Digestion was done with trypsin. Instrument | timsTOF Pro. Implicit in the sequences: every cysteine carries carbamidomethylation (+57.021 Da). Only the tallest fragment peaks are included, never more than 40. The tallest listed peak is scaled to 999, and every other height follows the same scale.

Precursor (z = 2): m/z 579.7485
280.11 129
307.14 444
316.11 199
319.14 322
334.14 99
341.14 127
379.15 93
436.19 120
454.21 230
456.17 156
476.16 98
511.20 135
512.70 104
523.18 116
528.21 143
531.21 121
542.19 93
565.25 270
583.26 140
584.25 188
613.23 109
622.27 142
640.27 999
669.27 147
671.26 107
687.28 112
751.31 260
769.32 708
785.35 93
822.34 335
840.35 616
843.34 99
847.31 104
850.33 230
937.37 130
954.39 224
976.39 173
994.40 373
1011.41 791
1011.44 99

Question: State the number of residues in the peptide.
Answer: A total of 10 residues.

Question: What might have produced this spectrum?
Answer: FGNAEGEFCK (confidence 0.99)

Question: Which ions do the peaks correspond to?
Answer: {"y2": 307.14, "int. EGE": 316.11, "b3": 319.14, "y3": 454.21, "y4-H2O": 565.25, "y4": 583.26, "y5-H2O": 622.27, "y5": 640.27, "b7-H2O": 687.28, "y6-H2O": 751.31, "y6": 769.32, "y7-H2O": 822.34, "y7": 840.35, "y8-NH3": 937.37, "y8": 954.39, "y9-NH3": 994.40, "y9": 1011.41}

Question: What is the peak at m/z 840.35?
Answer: The ion y7 accounts for m/z 840.35: the last 7 residues (AEGEFCK), charge 1+.

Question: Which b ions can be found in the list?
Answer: b3.